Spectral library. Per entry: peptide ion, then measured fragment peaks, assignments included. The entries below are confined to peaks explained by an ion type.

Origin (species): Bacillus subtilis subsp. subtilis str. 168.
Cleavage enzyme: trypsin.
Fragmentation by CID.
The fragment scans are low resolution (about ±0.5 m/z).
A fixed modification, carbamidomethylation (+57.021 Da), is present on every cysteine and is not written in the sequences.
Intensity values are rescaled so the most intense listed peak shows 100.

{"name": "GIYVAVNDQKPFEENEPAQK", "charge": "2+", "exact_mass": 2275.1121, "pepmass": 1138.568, "mass": [443.29, 504.18, 575.47, 593.40, 603.34, 686.35, 804.42, 815.47, 922.55, 942.60, 943.59, 944.60, 1053.50, 1071.65, 1088.70, 1188.53, 1189.61, 1316.70, 1332.80, 1427.78, 1428.96, 1444.89, 1445.91, 1461.74, 1541.86, 1559.81, 1590.78, 1656.87, 1673.86, 1674.97, 1772.98, 1834.03, 1835.00, 1843.99], "I": [28, 16, 13, 5, 12, 8, 20, 12, 7, 5, 8, 9, 22, 7, 8, 100, 34, 32, 8, 50, 15, 34, 12, 9, 5, 13, 8, 10, 30, 11, 9, 64, 9, 11], "assignment": ["y(4)+", "b(5)+", "a(6)+", "b(11)++", "b(6)+", "y(6)+", "a(8)+", "y(7)+ or b(8)-NH3+", "y(16)++", "b(9)-H2O+", "b(9)-NH3+", "y(8)+", "y(18)++", "b(10)-NH3+", "b(10)+", "y(10)+", "y(10)+ isotope", "y(11)+", "b(12)+", "y(12)-NH3+", "y(12)-NH3+ isotope", "y(12)+", "y(12)+ isotope", "b(13)+", "y(13)-H2O+", "y(13)+", "b(14)+", "y(14)-NH3+", "y(14)+", "y(14)+ isotope", "y(15)+", "b(16)+", "b(16)+ isotope", "y(16)+"]}
Estimated confidence: confident

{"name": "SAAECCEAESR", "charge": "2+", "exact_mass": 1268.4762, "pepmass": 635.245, "mass": [230.07, 262.08, 341.12, 359.14, 373.20, 391.23, 456.17, 462.19, 501.21, 519.23, 520.58, 556.15, 573.33, 591.35, 592.30, 626.36, 679.24, 751.34, 808.31, 861.29, 862.29, 879.29, 893.39, 911.32, 912.18, 990.40, 1008.33, 1009.26, 1040.41, 1041.37, 1095.46, 1111.44], "I": [7, 21, 4, 9, 3, 27, 11, 18, 4, 11, 11, 100, 4, 26, 5, 29, 6, 36, 9, 5, 3, 11, 2, 78, 11, 5, 13, 2, 31, 3, 4, 14], "assignment": ["b(3)+", "y(2)+", "b(4)-H2O+", "b(4)+", "y(3)-H2O+", "y(3)+", "y(7)++", "y(4)+", "b(5)-H2O+", "b(5)+", "y(8)++", "y(9)++", "y(5)-H2O+", "y(5)+", "y(5)+ isotope", "p-H2O++", "b(6)+", "y(6)+", "b(7)+", "b(8)-H2O+", "b(8)-H2O+ isotope", "b(8)+", "y(7)-H2O+", "y(7)+", "y(7)+ isotope", "b(9)-H2O+", "b(9)+", "b(9)+ isotope", "y(8)+", "y(8)+ isotope", "b(10)+", "y(9)+"]}
Estimated confidence: confident

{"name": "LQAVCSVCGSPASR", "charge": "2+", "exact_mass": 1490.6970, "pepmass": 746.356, "mass": [242.13, 313.09, 384.35, 412.30, 430.28, 517.30, 572.29, 574.32, 590.34, 625.71, 641.33, 659.32, 730.44, 734.34, 735.46, 737.29, 758.52, 833.50, 834.39, 918.47, 920.43, 921.45, 975.61, 1062.55, 1080.44, 1081.57, 1179.50, 1180.52, 1250.66, 1251.65], "I": [12, 22, 11, 17, 72, 13, 8, 34, 6, 6, 9, 7, 4, 70, 11, 60, 4, 16, 5, 12, 44, 8, 7, 30, 100, 19, 30, 6, 67, 7], "assignment": ["b(2)+", "b(3)+", "a(4)+", "b(4)+", "y(4)+", "y(5)+", "b(5)+", "y(6)+", "y(11)++", "y(12)++", "b(6)-H2O+", "b(6)+", "a(7)+", "y(7)+", "y(7)+ isotope", "p-H2O++", "b(7)+", "y(8)+", "y(8)+ isotope", "b(8)+", "y(9)+", "y(9)+ isotope", "b(9)+", "b(10)+", "y(10)+", "y(10)+ isotope", "y(11)+", "y(11)+ isotope", "y(12)+", "y(12)+ isotope"]}
Estimated confidence: confident

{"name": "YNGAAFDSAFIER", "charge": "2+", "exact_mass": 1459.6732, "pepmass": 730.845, "mass": [278.12, 335.19, 406.20, 417.34, 459.34, 460.19, 564.46, 607.25, 635.47, 722.08, 837.49, 838.57, 897.55, 984.55, 985.70, 1027.55, 1044.55, 1055.60, 1056.46, 1126.65, 1183.72, 1184.73], "I": [6, 6, 5, 10, 7, 17, 23, 21, 13, 100, 73, 8, 5, 87, 9, 6, 7, 80, 8, 6, 42, 5], "assignment": ["b(2)+", "b(3)+", "b(4)+", "y(3)+", "b(5)-H2O+", "b(5)-NH3+", "y(4)+", "b(6)-NH3+", "y(5)+", "p-H2O++", "y(7)+", "y(7)+ isotope", "b(9)+", "y(8)+", "y(8)+ isotope", "b(10)-NH3+", "b(10)+", "y(9)+", "y(9)+ isotope", "y(10)+", "y(11)+", "y(11)+ isotope"]}
Estimated confidence: confident

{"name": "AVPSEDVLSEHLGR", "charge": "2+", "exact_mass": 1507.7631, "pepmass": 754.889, "mass": [482.30, 669.90, 745.58, 910.56, 1009.43, 1338.78], "I": [4, 100, 35, 4, 3, 5], "assignment": ["y(4)+", "y(12)++", "p-H2O++", "y(8)+", "b(10)-H2O+", "y(12)+"]}
Estimated confidence: confident